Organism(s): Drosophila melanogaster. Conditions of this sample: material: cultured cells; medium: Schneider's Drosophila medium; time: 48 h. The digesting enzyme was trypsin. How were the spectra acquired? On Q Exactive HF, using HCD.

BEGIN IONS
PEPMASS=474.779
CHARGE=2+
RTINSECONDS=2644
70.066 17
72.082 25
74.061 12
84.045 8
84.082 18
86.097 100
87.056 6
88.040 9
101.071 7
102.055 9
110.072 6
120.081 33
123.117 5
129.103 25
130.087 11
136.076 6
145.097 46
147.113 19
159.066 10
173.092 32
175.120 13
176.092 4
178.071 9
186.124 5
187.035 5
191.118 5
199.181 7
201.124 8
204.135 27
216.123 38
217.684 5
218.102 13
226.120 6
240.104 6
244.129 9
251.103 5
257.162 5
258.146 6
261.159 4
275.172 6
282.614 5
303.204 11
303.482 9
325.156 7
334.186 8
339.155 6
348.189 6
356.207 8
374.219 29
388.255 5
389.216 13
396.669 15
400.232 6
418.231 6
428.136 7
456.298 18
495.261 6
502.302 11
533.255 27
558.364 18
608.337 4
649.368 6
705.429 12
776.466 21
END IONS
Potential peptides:
1. TAAFGLLQK: 0.99
PTMs: none
Chemical formula: C44H73N11O12
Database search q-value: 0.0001
Source protein: Conserved oligomeric Golgi complex subunit 3 (Cog3, Q961G1)
Residues whose order the peaks leave open: T1-A2, G5-L6
Assigned peaks:
mz,ion
86.10,immonium L/I
145.10,a2
120.08,immonium F
173.09,b2
129.10,y1-H2O
776.47,y7
147.11,y1
558.36,y5
84.08,immonium K-NH3
389.22,AFGL internal
705.43,y6
74.06,a1
130.09,y1-NH3
244.13,b3
84.05,immonium Q-NH3
101.07,immonium Q
258.15,y2-NH3
275.17,y2
226.12,b3-H2O
388.26,y3
257.16,y2-H2O